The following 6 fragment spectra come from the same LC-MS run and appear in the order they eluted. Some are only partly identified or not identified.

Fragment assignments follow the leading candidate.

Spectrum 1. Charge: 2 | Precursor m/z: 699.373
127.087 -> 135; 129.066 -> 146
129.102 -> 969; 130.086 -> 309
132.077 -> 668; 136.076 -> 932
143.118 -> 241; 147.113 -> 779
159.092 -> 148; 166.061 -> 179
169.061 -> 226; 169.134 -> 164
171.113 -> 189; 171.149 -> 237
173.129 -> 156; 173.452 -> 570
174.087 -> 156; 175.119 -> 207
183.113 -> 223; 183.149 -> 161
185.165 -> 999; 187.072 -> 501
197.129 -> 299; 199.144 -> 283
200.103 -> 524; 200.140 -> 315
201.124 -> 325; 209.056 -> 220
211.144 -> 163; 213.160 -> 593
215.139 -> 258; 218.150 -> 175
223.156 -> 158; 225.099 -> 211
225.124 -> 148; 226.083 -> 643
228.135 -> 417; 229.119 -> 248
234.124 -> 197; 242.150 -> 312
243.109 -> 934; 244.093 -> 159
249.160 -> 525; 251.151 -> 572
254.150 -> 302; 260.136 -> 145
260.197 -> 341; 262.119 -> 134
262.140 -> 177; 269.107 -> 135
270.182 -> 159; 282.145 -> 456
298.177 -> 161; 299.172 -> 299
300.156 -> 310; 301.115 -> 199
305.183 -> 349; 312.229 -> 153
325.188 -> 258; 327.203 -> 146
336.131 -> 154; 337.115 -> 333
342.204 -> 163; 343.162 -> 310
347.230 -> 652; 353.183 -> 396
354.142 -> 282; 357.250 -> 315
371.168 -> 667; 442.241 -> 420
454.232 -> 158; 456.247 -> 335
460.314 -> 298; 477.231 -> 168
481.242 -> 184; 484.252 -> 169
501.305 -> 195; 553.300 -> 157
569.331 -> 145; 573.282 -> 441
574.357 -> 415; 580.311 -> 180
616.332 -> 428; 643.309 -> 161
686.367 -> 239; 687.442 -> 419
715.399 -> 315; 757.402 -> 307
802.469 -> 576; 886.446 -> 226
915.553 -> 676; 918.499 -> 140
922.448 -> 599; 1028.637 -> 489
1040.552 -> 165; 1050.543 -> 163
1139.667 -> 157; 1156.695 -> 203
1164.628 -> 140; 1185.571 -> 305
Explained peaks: 147.113: y1 | 218.150: y2 | 305.183: y3 | 442.241: y4 | 573.282: y5 | 686.367: y6 | 757.402: y7 | 886.446: y8 | 1185.571: y11 | 213.160: b2 | 270.182: b3 | 129.102: y1-H2O | 130.086: y1-NH3 | 200.140: y2-H2O | 201.124: y2-NH3 | 185.165: a2
Match: LVGNQEAIMHSAK, fairly confident, 90%

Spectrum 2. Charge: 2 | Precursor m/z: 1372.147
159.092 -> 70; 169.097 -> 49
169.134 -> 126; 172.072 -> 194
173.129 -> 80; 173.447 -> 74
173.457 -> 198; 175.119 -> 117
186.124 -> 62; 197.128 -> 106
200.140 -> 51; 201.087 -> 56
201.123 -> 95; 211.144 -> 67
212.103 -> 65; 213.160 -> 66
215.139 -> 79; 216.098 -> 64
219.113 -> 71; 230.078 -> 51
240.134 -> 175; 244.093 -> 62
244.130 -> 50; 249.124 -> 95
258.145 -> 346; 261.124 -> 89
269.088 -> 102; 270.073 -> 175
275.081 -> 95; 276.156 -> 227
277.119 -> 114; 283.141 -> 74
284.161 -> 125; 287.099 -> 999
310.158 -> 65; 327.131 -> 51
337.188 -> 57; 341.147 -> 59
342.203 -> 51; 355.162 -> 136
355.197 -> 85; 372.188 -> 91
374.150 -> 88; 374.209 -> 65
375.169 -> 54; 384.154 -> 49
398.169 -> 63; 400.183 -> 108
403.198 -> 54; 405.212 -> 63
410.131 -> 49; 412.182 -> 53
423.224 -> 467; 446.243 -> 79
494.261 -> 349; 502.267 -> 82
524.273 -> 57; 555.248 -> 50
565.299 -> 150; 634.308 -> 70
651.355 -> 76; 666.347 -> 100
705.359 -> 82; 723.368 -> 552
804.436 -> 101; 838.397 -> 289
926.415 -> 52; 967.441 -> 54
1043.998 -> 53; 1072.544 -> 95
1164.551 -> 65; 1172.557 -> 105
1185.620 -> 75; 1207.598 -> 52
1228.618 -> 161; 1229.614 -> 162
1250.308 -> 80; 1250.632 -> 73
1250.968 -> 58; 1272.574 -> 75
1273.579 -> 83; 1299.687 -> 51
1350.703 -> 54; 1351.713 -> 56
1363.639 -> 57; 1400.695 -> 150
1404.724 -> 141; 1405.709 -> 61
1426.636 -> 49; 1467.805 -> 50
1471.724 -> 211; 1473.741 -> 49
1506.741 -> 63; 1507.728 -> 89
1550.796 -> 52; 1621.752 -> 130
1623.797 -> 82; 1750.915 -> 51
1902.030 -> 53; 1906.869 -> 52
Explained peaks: 276.156: y2 | 423.224: y3 | 494.261: y4 | 565.299: y5 | 666.347: y6 | 723.368: y7 | 838.397: y8 | 967.441: y9 | 1272.574: y12 | 1172.557: y22++ | 172.072: b2 | 287.099: b3 | 400.183: b4 | 1471.724: b14 | 258.145: y2-H2O | 405.212: y3-H2O | 705.359: y7-H2O | 269.088: b3-H2O | 270.073: b3-NH3 | 372.188: a4 | 1363.639: precursor-NH3++ | 169.134: int. PV-CO | 197.128: int. PV | 211.144: int. LP | 219.113: int. AF | 230.078: int. ND | 244.130: int. TAA | 249.124: int. TF | 277.119: int. FE | 284.161: int. PVS | 355.197: int. PVSA | 502.267: int. PVSAF | 1273.579: y12 13C
Match: GNDLPVSAFLGREDGTFEN(deam)GTAAFEK, fairly confident, 90%

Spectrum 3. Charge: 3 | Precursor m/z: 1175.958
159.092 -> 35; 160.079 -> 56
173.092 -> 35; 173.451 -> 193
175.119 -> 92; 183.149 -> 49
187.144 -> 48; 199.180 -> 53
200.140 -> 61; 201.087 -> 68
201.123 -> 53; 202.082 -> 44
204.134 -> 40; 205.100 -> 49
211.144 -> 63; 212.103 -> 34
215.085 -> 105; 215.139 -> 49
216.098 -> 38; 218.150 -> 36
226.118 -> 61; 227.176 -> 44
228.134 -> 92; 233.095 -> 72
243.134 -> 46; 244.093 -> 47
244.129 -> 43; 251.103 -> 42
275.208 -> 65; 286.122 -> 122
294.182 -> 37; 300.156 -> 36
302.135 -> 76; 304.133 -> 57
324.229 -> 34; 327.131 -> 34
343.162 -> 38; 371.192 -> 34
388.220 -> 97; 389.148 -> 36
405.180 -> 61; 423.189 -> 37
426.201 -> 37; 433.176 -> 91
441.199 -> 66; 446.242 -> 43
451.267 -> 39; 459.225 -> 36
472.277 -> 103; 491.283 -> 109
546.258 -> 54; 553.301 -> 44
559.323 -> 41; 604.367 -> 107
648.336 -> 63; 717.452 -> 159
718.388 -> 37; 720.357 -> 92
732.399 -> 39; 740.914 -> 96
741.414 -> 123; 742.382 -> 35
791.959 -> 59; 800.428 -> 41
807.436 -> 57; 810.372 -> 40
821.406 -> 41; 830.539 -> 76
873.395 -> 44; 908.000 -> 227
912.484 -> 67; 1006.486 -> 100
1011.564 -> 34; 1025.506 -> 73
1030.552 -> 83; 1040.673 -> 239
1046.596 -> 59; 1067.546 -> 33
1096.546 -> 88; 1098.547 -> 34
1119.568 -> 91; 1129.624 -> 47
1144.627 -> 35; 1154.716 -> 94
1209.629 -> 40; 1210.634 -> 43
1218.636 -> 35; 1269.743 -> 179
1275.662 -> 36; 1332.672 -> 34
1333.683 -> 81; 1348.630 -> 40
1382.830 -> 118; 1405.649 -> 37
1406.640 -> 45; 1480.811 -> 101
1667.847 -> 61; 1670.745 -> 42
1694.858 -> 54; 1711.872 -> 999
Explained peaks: 294.182: y2 | 204.134: y3++ | 1667.847: y14 | 243.134: b2 | 300.156: b3 | 371.192: b4 | 215.139: a2 | 159.092: imm W
Match: ELGANDSWLLYQLGLALKEYGNIEEAINIFK picked at isotope +1, doubtful, 35%

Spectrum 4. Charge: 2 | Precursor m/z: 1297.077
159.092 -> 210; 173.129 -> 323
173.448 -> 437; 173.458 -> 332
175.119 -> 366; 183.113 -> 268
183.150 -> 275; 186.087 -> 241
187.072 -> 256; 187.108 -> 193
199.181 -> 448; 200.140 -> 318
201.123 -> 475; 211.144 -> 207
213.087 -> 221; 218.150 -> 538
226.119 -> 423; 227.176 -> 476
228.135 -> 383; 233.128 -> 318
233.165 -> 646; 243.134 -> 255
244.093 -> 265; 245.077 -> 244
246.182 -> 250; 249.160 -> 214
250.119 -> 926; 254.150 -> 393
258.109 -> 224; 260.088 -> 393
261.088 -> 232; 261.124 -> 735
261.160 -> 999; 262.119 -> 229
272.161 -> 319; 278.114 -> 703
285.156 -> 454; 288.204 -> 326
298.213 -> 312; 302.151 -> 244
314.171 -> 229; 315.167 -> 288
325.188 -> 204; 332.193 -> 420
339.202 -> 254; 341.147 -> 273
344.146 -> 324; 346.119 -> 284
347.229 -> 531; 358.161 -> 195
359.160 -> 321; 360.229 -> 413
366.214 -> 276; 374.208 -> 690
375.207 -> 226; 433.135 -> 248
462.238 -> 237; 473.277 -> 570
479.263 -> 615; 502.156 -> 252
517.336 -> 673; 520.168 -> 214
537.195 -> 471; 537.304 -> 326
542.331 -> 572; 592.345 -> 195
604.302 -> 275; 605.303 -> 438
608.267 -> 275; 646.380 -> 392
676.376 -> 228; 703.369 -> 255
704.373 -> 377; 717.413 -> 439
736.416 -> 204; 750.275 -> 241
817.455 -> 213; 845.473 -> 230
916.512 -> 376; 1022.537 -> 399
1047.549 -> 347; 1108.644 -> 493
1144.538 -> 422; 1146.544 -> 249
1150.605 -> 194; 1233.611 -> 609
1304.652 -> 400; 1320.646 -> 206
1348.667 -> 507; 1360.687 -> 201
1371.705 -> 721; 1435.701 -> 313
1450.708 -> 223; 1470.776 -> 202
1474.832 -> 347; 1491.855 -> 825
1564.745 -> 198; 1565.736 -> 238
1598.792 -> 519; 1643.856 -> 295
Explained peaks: 246.182: y2 | 347.229: y3 | 517.336: y5 | 646.380: y6 | 717.413: y7 | 845.473: y8 | 916.512: y9 | 1047.549: y10 | 1233.611: y12 | 1304.652: y13 | 1435.701: y14 | 1564.745: y15 | 278.114: b2 | 537.195: b5 | 261.088: b2-NH3 | 520.168: b5-NH3 | 750.275: b7-NH3 | 250.119: a2 | 254.150: int. GIT-H2O | 258.109: int. AGE | 260.088: int. SGD | 272.161: int. GIT | 1565.736: y15 13C
Match: NYSGDVMNFEMAGEMAQAEGITVK picked at isotope +1, fairly confident, 95%

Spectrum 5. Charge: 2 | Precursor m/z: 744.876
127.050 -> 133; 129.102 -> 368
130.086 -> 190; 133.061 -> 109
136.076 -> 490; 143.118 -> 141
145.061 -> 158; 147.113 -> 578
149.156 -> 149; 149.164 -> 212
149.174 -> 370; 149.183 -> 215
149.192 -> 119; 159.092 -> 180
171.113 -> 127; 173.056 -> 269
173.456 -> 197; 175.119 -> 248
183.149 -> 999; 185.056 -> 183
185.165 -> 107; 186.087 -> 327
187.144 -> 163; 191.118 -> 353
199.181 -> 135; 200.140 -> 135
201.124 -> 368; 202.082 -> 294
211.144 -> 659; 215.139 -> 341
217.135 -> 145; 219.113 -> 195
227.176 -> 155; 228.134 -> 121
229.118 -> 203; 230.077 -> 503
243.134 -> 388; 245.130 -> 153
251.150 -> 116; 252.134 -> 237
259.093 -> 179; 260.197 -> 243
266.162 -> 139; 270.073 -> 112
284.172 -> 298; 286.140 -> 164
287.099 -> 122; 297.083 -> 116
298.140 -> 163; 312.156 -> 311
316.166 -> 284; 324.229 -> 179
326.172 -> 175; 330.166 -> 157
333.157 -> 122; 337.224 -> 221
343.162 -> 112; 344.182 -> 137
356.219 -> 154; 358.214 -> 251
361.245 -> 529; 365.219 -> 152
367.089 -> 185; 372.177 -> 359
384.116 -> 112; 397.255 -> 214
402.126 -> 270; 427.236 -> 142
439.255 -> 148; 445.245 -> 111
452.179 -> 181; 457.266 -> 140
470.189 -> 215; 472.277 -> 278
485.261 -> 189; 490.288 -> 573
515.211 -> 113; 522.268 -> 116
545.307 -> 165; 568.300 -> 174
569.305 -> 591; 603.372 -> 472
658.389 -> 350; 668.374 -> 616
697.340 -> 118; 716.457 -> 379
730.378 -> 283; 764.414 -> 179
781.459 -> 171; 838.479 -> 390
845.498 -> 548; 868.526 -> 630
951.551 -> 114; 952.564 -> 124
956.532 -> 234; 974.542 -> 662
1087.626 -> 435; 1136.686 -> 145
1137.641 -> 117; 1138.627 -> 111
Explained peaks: 147.113: y1 | 260.197: y2 | 361.245: y3 | 490.288: y4 | 603.372: y5 | 716.457: y6 | 845.498: y7 | 974.542: y8 | 1087.626: y9 | 173.056: b2 | 287.099: b3 | 402.126: b4 | 515.211: b5 | 129.102: y1-H2O | 130.086: y1-NH3 | 472.277: y4-H2O | 956.532: y8-H2O | 270.073: b3-NH3 | 384.116: b4-H2O | 145.061: a2 | 326.172: int. IET-H2O | 343.162: int. NN(deam)L | 344.182: int. IET | 356.219: int. ELI | 372.177: int. LEE | 457.266: int. LIET | 485.261: int. LEEL
Match: DGNN(deam)LEELIETLK, fairly confident, 95%

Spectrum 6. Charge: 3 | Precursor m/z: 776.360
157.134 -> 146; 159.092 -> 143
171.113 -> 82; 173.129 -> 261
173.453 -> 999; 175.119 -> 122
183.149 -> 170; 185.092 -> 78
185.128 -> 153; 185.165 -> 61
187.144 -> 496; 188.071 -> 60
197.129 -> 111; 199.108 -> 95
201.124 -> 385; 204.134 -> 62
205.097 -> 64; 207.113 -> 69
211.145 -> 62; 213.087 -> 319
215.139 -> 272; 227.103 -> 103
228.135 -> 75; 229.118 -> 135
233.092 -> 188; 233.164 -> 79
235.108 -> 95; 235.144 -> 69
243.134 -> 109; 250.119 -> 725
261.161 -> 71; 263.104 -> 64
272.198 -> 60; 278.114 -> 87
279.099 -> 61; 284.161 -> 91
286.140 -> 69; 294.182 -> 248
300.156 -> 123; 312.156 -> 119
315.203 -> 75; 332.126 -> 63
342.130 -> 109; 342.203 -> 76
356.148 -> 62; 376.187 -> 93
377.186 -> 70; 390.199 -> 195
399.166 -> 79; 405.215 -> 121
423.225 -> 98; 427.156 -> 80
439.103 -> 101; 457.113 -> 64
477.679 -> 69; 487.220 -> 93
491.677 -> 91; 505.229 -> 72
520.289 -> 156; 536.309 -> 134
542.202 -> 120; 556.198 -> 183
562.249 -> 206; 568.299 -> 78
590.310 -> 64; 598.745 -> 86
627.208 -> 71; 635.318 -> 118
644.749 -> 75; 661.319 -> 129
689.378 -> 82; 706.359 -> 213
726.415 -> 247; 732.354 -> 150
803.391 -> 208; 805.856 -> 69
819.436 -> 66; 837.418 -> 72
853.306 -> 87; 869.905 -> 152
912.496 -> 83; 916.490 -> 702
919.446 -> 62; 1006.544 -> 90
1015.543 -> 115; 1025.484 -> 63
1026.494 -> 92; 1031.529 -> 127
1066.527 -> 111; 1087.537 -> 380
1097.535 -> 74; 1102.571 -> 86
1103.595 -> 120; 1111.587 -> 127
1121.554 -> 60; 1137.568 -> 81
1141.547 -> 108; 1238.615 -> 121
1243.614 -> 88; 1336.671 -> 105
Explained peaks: 294.182: y2 | 423.225: y3 | 536.309: y4 | 1006.544: y8 | 1103.595: y9 | 869.905: y14++ | 919.446: y15++ | 1025.484: y17++ | 278.114: b2 | 853.306: b7 | 405.215: y3-H2O | 250.119: a2
Match: NYPDVPEEELPEDIILEFK plus a calcium ion in place of two protons (+37.947 Da), site not determined, tentative, 40%

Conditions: Taxon: Fusobacterium nucleatum subsp. nucleatum ATCC 23726. Digested with trypsin. The peptide ions were fragmented by HCD; the mass spectrometer was Orbitrap Fusion.